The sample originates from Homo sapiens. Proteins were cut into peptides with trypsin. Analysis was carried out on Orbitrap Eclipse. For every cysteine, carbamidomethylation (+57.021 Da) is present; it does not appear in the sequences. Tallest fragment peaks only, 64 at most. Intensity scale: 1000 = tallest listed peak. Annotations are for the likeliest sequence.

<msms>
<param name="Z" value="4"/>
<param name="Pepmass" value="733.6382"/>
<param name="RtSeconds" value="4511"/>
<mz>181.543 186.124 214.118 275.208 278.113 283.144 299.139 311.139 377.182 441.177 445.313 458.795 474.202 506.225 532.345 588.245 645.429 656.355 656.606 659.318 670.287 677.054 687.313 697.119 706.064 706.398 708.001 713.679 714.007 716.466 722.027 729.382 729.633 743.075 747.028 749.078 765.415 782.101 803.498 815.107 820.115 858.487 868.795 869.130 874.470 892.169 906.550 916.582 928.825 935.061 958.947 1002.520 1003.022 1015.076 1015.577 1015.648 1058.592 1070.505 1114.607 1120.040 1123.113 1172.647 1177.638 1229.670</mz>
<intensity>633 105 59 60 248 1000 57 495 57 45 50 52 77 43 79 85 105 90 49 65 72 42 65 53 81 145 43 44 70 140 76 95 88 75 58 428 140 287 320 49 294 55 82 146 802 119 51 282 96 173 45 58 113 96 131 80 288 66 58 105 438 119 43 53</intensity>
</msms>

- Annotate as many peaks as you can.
  186.124 -> internal NV-CO, 214.118 -> internal NV, 275.208 -> y2, 278.113 -> internal YN, 283.144 -> a2, 311.139 -> b2, 377.182 -> internal YNV, 441.177 -> internal YYN, 445.313 -> y4, 458.795 -> y9²⁺, 474.202 -> b3, 506.225 -> internal YNVE, 532.345 -> y5, 588.245 -> b4, 645.429 -> y6, 659.318 -> a5, 670.287 -> b5-NH3, 677.054 -> y19³⁺, 687.313 -> b5, 706.064 -> y20³⁺, 706.398 -> y20³⁺ M+1, 716.466 -> y7, 729.382 -> p-NH3⁴⁺, 729.633 -> p-NH3⁴⁺ M+1, 749.078 -> y21³⁺, 782.101 -> y22³⁺, 803.498 -> y8, 820.115 -> y23³⁺, 874.470 -> y24³⁺, 906.550 -> y17²⁺, 916.582 -> y9, 928.825 -> y25³⁺, 935.061 -> y18²⁺, 958.947 -> b16²⁺, 1015.076 -> y19²⁺, 1015.577 -> y19²⁺ M+1, 1015.648 -> y10, 1058.592 -> y20²⁺, 1114.607 -> y21-NH3²⁺, 1123.113 -> y21²⁺, 1172.647 -> y22²⁺, 1229.670 -> y23²⁺

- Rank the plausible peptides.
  {"FYYNVESCGSLRPETIVLSALSGLKK": "99%"}

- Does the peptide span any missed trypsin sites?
  Yes: after K25 (1 in all).

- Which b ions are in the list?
  b2, b3, b4, b5 and b16.

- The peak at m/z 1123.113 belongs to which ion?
  mz=1123.113; ion=y21²⁺; description=the last 21 residues (ESCGSLRPETIVLSALSGLKK), charge 2+